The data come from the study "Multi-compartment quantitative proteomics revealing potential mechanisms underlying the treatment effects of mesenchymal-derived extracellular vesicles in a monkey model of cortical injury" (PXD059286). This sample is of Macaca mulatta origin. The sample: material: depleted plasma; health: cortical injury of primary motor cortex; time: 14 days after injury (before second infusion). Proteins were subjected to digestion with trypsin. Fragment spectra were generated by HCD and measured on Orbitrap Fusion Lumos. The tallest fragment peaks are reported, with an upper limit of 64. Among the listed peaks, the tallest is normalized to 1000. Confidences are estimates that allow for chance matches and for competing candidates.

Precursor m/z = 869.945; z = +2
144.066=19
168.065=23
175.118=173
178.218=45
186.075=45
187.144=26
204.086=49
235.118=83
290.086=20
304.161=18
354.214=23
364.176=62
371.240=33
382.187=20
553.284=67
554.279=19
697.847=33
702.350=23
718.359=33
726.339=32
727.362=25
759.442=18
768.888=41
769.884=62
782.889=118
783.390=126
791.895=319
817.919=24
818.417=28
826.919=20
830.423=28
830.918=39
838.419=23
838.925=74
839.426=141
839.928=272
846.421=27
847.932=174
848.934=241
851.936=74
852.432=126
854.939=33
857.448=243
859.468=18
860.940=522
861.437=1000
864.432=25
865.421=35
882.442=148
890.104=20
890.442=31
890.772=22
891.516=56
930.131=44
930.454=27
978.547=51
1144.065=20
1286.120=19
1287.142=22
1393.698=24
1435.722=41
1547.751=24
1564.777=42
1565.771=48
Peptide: TLRVQGSDYSATRER - probable
Modified residues: none; Elemental formula: C71H119N25O26; Backbone bonds with an ion: 5 of 14
Fragment assignments:
m/z 175.118: y1
m/z 304.161: y2
m/z 882.442: y7
m/z 371.240: b3
m/z 857.448: b8
m/z 554.279: b10^2
m/z 1435.722: b13
m/z 718.359: b13^2
m/z 1564.777: b14
m/z 782.889: b14^2
m/z 702.350: y6-17
m/z 864.432: y7-18
m/z 865.421: y7-17
m/z 354.214: b3-17
m/z 839.426: b8-18
m/z 1547.751: b14-17
m/z 187.144: a2
m/z 860.940: parent-18^2
m/z 861.437: parent-17^2
m/z 783.390: b14^2+i
m/z 1565.771: b14+i